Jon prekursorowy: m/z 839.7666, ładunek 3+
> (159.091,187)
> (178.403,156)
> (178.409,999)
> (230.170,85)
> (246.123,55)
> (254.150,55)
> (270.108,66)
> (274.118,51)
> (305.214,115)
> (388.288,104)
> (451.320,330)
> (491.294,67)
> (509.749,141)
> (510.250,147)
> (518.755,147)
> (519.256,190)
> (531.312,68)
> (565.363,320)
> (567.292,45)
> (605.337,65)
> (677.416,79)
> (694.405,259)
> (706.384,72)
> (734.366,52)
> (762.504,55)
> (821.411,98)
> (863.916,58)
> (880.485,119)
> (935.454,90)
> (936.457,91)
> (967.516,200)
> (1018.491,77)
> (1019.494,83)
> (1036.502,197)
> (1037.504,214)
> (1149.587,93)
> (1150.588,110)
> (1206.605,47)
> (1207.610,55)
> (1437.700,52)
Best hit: [TMTpro]-WNTDNTLGTEISWENK[TMTpro] at M+1
Conf.: 0.75
Precursor neutral mass: 2516.278 Da (M+1 peak)
Explained peaks: 451.32: y1, 565.36: y2, 694.41: y3, 1037.50: b6 isotope, 967.52: y5, 1036.50: b6, 159.09: immonium W, 880.49: y4, 305.21: whole tag, 1150.59: b7 isotope, 821.41: b4, 1149.59: b7, 936.46: b5 isotope, 935.45: b5, 1019.49: b6-H2O isotope, 1018.49: b6-H2O, 706.38: b3, 491.29: b1, 605.34: b2, 246.12: int. SW-CO, 1207.61: b8 isotope, 274.12: int. SW, 1206.61: b8

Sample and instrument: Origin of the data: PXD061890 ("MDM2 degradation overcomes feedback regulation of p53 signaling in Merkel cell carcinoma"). The sample was sourced from Homo sapiens. Protein cleavage by trypsin. Tandem mass spectra were obtained on Orbitrap Fusion Lumos by means of HCD fragmentation.